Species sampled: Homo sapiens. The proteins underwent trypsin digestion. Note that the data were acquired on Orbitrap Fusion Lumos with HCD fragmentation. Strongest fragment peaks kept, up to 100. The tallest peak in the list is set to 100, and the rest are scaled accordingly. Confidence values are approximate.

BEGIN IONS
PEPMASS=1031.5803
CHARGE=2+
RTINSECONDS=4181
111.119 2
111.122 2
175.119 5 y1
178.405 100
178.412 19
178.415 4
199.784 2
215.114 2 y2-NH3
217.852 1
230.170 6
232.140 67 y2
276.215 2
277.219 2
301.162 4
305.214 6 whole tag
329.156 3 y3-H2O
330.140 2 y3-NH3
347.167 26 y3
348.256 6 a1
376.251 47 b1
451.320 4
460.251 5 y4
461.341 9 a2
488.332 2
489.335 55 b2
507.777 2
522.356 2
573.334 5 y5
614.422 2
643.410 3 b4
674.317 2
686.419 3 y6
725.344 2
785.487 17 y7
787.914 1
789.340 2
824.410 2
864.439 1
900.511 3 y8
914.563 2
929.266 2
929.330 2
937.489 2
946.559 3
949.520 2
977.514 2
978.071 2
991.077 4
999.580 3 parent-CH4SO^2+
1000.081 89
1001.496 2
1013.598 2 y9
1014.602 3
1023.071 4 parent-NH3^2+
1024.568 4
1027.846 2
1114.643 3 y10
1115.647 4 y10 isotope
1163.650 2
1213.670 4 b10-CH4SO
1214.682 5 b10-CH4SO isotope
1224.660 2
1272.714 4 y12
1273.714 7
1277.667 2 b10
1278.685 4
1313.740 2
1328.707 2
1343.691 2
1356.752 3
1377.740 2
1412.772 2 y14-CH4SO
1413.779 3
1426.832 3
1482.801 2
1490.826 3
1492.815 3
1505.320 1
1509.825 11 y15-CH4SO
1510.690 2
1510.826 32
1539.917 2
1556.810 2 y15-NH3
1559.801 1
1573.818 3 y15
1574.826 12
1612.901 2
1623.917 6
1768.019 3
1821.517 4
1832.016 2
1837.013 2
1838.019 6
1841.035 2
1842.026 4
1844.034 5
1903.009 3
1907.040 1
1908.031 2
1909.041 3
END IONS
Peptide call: (+304.21)-ALPGM(+15.99)GTTIDVILIN(+0.98)GR (99%)
Elemental formula: C84[13C]7H157N21[15N]2O28S | Bond coverage: 14 of 16 | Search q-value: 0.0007 | Species: Homo sapiens | Measured neutral mass: 2061.146 Da